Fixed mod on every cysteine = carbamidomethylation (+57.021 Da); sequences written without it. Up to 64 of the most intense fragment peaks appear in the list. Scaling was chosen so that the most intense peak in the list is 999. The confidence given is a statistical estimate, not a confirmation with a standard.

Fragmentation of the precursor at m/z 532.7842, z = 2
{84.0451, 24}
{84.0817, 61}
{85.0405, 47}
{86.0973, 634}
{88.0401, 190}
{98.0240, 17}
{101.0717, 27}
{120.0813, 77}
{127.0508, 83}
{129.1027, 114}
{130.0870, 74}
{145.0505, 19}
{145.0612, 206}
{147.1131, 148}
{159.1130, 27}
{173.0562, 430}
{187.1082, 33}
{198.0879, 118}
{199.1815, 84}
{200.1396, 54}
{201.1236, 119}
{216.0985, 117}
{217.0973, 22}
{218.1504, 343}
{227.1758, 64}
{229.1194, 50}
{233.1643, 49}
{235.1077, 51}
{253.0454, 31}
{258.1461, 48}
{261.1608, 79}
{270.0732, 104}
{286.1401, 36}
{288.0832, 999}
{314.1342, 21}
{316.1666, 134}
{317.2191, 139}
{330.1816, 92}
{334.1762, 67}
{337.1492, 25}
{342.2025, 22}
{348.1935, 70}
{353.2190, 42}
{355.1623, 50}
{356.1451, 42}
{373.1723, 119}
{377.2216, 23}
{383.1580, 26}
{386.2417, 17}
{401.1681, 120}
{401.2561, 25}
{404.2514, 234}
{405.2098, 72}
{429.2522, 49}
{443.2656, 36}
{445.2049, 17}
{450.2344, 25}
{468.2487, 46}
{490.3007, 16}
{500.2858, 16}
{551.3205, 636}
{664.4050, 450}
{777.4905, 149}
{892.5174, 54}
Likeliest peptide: DGDLIFSVAK [0.99]
Theoretical neutral mass: 1063.5550 Da; Error: -1.1 ppm; Bond coverage: 8 of 9; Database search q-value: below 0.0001; Species: Gibberella zeae
Fragment ions:
{84.0451, 24} = n/a
{84.0817, 61} = Imm-K-NH3
{85.0405, 47} = n/a
{86.0973, 634} = Imm-L/I
{88.0401, 190} = a1+
{98.0240, 17} = n/a
{101.0717, 27} = n/a
{120.0813, 77} = Imm-F
{127.0508, 83} = n/a
{129.1027, 114} = y1-H2O+
{130.0870, 74} = y1-NH3+
{145.0505, 19} = n/a
{145.0612, 206} = a2+
{147.1131, 148} = y1+
{159.1130, 27} = int. SV-CO
{173.0562, 430} = b2+
{187.1082, 33} = int. SV
{198.0879, 118} = n/a
{199.1815, 84} = int. LI-CO
{200.1396, 54} = y2-H2O+
{201.1236, 119} = y2-NH3+
{216.0985, 117} = n/a
{217.0973, 22} = int. FS-H2O
{218.1504, 343} = y2+
{227.1758, 64} = int. LI
{229.1194, 50} = int. DL
{233.1643, 49} = int. IF-CO
{235.1077, 51} = int. FS
{253.0454, 31} = n/a
{258.1461, 48} = int. SVA
{261.1608, 79} = int. IF
{270.0732, 104} = b3-H2O+
{286.1401, 36} = int. GDL
{288.0832, 999} = b3+
{314.1342, 21} = n/a
{316.1666, 134} = int. FSV-H2O
{317.2191, 139} = y3+
{330.1816, 92} = int. IFS-H2O
{334.1762, 67} = int. FSV
{337.1492, 25} = n/a
{342.2025, 22} = int. DLI
{348.1935, 70} = int. IFS
{353.2190, 42} = n/a
{355.1623, 50} = n/a
{356.1451, 42} = n/a
{373.1723, 119} = a4+
{377.2216, 23} = n/a
{383.1580, 26} = b4-H2O+
{386.2417, 17} = y4-H2O+
{401.1681, 120} = b4+
{401.2561, 25} = n/a
{404.2514, 234} = y4+
{405.2098, 72} = n/a
{429.2522, 49} = n/a
{443.2656, 36} = n/a
{445.2049, 17} = n/a
{450.2344, 25} = n/a
{468.2487, 46} = n/a
{490.3007, 16} = n/a
{500.2858, 16} = n/a
{551.3205, 636} = y5+
{664.4050, 450} = y6+
{777.4905, 149} = y7+
{892.5174, 54} = y8+

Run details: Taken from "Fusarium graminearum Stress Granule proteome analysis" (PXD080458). organism=Fusarium graminearum. Recorded for this sample: extract: stress granule-enriched fraction. The enzyme used for digestion was trypsin. Data were collected on Q Exactive.